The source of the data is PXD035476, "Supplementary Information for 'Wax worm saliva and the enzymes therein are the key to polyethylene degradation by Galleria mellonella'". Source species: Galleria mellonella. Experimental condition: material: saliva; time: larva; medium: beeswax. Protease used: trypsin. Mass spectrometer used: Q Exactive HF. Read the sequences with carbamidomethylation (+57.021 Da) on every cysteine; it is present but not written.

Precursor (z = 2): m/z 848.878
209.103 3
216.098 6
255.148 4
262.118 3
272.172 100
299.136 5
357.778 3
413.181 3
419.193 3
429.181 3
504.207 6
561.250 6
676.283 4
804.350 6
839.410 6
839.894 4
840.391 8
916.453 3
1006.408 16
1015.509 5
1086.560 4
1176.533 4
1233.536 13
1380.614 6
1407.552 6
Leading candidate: QSTFGGLSDQDSSDPR (0.99)
Modifications: none
Matched intensity: 72%
Backbone bonds with an ion: 6 of 15
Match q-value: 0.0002
Organism: Galleria mellonella
Measured neutral mass: 1695.741 Da
Order not shown by the fragments: Q1-S2, G5-L7, S8-D9, Q10-D14, P15-R16
Peak labels: b(2) 216.098, y(2)-NH3 255.148, internal FGG 262.118, y(2) 272.172, b(3)-H2O 299.136, b(5)-NH3 504.207, y(7) 804.350, y(9) 1006.408, y(12) 1233.536, y(13) 1380.614